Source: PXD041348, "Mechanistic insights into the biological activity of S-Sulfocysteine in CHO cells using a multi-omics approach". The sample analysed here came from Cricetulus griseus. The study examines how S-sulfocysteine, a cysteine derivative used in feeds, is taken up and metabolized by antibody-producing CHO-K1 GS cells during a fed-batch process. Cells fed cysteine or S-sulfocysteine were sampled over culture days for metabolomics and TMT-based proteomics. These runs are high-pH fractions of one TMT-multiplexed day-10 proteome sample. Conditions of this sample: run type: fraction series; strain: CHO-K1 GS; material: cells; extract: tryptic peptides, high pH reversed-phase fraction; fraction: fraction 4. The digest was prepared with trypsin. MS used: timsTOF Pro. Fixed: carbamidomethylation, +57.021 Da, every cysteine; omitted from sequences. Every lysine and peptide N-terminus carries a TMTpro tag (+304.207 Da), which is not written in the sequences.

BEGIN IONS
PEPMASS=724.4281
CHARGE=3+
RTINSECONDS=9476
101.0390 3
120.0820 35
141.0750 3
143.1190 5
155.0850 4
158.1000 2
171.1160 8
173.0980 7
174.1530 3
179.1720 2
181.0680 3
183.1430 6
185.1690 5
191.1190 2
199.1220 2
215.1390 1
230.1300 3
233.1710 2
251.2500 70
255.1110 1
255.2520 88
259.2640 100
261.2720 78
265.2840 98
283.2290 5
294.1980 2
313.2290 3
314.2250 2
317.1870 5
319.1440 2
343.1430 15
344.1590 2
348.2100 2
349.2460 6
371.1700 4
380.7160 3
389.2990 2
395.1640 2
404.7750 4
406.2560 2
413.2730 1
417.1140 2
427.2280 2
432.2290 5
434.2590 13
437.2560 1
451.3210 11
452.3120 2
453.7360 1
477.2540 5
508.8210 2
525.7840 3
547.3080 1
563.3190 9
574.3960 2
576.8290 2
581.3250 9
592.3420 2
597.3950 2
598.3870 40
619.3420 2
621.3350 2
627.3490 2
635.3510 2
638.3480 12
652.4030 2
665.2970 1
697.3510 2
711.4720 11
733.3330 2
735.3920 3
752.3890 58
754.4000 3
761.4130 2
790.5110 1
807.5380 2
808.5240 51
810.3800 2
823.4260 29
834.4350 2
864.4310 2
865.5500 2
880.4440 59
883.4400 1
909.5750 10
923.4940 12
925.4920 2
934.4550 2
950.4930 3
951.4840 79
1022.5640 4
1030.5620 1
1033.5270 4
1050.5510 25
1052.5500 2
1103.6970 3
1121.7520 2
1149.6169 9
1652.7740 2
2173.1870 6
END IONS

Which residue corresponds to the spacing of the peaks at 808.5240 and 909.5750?
The residue mass of threonine (T) is 101.0477, which matches the gap of 101.0510.

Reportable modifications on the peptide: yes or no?
No, none.

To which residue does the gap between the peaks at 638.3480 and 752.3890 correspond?
A gap of 114.0410 fits asparagine (N), residue mass 114.0429.

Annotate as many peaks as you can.
imm F 120.0820
int LT 215.1390
int VVLT 413.2730
b1 434.2590
y1 451.3210
b2-H2O 563.3190
b2 581.3250
y2 598.3870
b3 638.3480
y3 711.4720
b4 752.3890
y4-H2O 790.5110
y4 808.5240
b5 823.4260
b6 880.4440
y5 909.5750
a7 923.4940
b7-NH3 934.4550
b7 951.4840
a8 1022.5640
b8-NH3 1033.5270
b8 1050.5510
b9 1149.6169

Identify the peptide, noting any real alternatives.
EFGNAGAVVLTPLFK
Probability correct: 99%

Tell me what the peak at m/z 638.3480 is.
m/z 638.3480 is b3: the first 3 residues (EFG), charge 1+.

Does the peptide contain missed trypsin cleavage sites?
It has none.